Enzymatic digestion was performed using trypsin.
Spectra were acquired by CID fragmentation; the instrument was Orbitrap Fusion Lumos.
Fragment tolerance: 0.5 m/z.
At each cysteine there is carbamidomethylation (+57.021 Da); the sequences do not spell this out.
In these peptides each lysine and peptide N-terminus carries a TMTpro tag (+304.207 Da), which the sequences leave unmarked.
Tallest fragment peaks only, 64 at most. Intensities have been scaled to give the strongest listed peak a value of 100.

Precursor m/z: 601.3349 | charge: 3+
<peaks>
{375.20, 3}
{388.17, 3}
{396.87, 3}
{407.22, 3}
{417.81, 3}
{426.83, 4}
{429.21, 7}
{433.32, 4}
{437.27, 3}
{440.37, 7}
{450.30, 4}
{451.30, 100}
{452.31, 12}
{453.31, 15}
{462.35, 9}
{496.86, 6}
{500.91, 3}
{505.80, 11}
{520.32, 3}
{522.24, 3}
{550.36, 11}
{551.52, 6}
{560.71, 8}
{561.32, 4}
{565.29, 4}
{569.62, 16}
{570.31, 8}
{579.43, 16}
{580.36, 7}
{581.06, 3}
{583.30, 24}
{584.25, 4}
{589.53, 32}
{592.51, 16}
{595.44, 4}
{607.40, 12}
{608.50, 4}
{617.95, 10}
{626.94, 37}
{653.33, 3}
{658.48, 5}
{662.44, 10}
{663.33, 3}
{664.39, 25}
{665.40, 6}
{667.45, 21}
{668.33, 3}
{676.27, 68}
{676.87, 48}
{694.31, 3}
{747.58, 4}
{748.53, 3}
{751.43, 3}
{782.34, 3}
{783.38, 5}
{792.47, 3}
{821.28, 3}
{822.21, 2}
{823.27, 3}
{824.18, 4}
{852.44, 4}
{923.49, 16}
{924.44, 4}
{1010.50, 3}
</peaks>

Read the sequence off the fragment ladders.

The precursor m/z of 601.3349 at charge 3+ translates to a neutral mass of 1800.983 Da.

Start at 19.018 (water plus a proton) and follow the y series from the C-terminus:
y1 451.30: +432.28 = K(+304.21)
y2 550.36: +99.06 = V
y3 607.40: +57.04 = G
y4 664.39: +56.99 = G
y5 792.47: +128.08 = Q
Mass difference, last y ion to MH+: 1009.52 = unidentified residues

b-ion series, N-terminus onward, starting at 1.007 (a proton):
b2 520.32: +519.31 = a gap that could be N + T, or Q + S, after taking off the terminal +304.21
b4 694.31: +173.99 = a mass that would fit S + S
b5 751.43: +57.12 = G
b6 852.44: +101.01 = T
b7 923.49: +71.05 = A
b8 1010.50: +87.01 = S

The steps fix [gap 519.31][gap 173.99]GTASQGGVK, where a mass stands for residues that they leave open.

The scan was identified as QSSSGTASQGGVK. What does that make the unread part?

(+304.21)-QS accounts for the 519.31 gap (calc. 519.298).
SS accounts for the 173.99 gap (calc. 174.064).
Whole peptide: calculated 1800.983 Da, measured 1800.983.

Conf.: 99%
Fragment ions:
| m/z | ion |
|---|---|
| 451.30 | y1 |
| 550.36 | y2 |
| 607.40 | y3 |
| 664.39 | y4 |
| 792.47 | y5 |
| 440.37 | y6++ |
| 520.32 | b2 |
| 694.31 | b4 |
| 751.43 | b5 |
| 852.44 | b6 |
| 923.49 | b7 |
| 462.35 | b7++ |
| 1010.50 | b8 |
| 505.80 | b8++ |
| 569.62 | b9++ |
| 626.94 | b11++ |
| 676.27 | b12++ |
| 453.31 | b7-H2O++ |
| 617.95 | b11-H2O++ |
| 667.45 | b12-H2O++ |
| 452.31 | y1 isotope |
| 608.50 | y3 isotope |
| 665.40 | y4 isotope |
| 924.44 | b7 isotope |